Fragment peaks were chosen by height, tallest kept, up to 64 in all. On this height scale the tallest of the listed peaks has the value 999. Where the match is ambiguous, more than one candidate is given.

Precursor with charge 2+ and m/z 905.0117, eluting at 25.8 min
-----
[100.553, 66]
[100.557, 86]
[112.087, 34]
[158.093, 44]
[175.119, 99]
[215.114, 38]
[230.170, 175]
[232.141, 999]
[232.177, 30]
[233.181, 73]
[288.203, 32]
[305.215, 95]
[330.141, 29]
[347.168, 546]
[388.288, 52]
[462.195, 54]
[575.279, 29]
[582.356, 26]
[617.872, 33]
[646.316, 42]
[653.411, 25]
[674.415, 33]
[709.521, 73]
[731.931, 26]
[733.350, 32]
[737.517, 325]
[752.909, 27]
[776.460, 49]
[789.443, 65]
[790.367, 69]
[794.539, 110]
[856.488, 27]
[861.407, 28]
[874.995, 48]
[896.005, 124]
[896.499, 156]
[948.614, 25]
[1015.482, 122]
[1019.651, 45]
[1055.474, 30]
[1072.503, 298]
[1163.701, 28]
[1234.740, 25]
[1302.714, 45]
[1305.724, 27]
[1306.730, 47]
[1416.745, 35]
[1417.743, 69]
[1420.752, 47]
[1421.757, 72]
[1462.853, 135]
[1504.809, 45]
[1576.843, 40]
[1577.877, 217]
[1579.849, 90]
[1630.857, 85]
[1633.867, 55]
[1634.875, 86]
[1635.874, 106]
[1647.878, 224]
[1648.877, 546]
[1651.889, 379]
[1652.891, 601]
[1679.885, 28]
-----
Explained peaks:
- 112.087: immonium R-NH3
- 158.093: y1-NH3
- 175.119: y1
- 215.114: y2-NH3
- 232.141: y2
- 305.215: tag ion
- 330.141: y3-NH3
- 347.168: y3
- 462.195: y4
- 575.279: y5
- 582.356: b7++
- 617.872: b8++
- 646.316: y6
- 674.415: b9++
- 709.521: a1
- 731.931: b10++
- 733.350: y7
- 737.517: b1
- 789.443: b11++
- 790.367: y8
- 794.539: b2
- 861.407: y9
- 896.005: p-H2O++
- 896.499: p-NH3++
- 948.614: b4
- 1015.482: y11
- 1019.651: b5
- 1055.474: y12-NH3
- 1072.503: y12
- 1163.701: b7
- 1234.740: b8
- 1462.853: b10
- 1577.877: b11
Putative peptide: [+304.2071]-K[+304.2071]GPGAGSALDDGR (confidence 99%)
Modifications: a TMTpro tag on the N-terminus and a TMTpro tag on K1
Formula: C64[13C]14H131N19[15N]4O25
Calculated monoisotopic mass: 1808.0038 Da
Precursor error: +2.8 ppm
Intensity explained: 55%
Bond coverage: 11 of 12
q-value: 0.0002
Protein's organism: Homo sapiens

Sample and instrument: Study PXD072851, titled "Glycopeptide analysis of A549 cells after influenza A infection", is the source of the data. Experimental condition: organism: Homo sapiens; influenza A virus; strain: A549; material: cells; fraction: F13. Cleaved with trypsin. Fragmentation technique: HCD.